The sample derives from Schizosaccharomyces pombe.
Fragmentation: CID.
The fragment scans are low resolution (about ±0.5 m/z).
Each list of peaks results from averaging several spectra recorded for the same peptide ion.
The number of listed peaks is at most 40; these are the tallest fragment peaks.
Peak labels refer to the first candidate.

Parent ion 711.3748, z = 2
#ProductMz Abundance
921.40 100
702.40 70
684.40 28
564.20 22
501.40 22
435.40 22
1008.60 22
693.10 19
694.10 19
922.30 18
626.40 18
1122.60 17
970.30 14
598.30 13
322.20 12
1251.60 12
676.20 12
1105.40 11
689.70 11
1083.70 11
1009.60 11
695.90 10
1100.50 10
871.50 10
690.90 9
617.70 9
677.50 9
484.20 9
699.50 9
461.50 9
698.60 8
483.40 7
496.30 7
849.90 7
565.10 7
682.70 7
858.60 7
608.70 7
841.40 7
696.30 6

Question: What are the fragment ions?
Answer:
- 921.40: y7
- 702.40: p-H2O++
- 564.20: y4
- 501.40: b5
- 435.40: y3
- 1008.60: y8
- 922.30: y7 M+1
- 626.40: y10++
- 1122.60: y9
- 598.30: b6
- 322.20: y2
- 1251.60: y10
- 676.20: y11++
- 1009.60: y8 M+1
- 1100.50: b10
- 677.50: y5
- 484.20: b5-NH3
- 461.50: y7++
- 483.40: b5-H2O
- 565.10: y4 M+1
- 858.60: b8
- 841.40: b8-NH3

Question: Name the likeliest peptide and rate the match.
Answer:
1) AVENSPFLEIFR (99%)